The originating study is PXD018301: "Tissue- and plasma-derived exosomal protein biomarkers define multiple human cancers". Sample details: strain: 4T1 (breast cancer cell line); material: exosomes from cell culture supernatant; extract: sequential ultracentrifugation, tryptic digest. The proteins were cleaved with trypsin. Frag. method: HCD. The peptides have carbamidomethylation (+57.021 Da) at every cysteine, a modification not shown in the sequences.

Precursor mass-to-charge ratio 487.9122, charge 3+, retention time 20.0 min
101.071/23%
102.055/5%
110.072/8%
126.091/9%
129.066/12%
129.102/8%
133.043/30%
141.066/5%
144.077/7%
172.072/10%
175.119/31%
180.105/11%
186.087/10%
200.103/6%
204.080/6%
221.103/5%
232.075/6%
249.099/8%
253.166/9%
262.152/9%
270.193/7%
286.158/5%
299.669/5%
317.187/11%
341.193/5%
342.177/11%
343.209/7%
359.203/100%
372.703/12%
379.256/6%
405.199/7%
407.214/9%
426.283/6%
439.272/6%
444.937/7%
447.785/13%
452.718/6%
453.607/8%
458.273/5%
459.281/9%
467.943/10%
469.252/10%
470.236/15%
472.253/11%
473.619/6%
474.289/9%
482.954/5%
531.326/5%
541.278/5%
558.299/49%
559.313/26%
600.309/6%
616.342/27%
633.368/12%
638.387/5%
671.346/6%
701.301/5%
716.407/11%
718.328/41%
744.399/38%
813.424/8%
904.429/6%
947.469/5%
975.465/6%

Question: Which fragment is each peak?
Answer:
- y1 +R, 175.12
- y2 +S, 262.15
- y3 +P, 359.20
- y3(2+), 180.11
- y5 +AQ, 558.30
- y6 +C, 718.33
- b2 +IR, 270.19
- b4 +TS, 458.27
- b6 +TG, 616.34
- b7 +Q, 744.40
- b7(2+), 372.70
- b8 +C, 904.43
- b8(2+), 452.72
- b9 +A, 975.47
- y3-18, 341.19
- y3-17, 342.18
- y4-18, 469.25
- y4-17, 470.24
- y5-17, 541.28
- y6-17, 701.30
- b2-17, 253.17
- b6-18(2+), 299.67
- a7, 716.41
- a9, 947.47
- int. GQ, 186.09
- int. AQ, 200.10
- int. CA-28, 204.08
- int. CA, 232.08
- Imm-Q, 101.07
- Imm-C(cam), 133.04

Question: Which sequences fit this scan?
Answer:
1. IRTSTGQCAQPSR (99%)

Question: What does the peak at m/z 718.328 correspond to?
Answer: Peak m/z 718.328 -> y6: the last 6 residues (CAQPSR), charge 1+.

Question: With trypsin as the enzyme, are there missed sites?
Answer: Yes, 1; the enzyme did not cut after R2.

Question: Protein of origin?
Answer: Urokinase-type plasminogen activator (Plau, P06869, Mus musculus), residues 283 to 295.